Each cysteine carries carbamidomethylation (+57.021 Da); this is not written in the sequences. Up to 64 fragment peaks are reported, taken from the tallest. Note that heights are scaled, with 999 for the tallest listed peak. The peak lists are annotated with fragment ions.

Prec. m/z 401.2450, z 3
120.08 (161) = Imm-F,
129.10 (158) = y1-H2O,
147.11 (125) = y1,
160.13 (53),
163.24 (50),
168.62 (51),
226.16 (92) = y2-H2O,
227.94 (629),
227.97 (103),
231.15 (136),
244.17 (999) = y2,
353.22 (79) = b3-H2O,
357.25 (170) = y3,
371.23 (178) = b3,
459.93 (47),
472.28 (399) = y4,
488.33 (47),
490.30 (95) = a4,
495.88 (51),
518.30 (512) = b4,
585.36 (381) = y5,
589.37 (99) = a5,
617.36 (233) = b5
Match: KLEFVLDLPK
Posterior probability: 0.99
Share of listed intensity explained: 76% | Cleavages seen: 7 of 9 | Protein's organism: Heterocephalus glaber

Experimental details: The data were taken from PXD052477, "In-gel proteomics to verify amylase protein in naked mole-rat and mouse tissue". Species in the dataset: Mus musculus and Heterocephalus glaber. Sample details: extract: in-gel tryptic digest. Cleavage enzyme: trypsin. Instrument and fragmentation method: Orbitrap Exploris 480, HCD.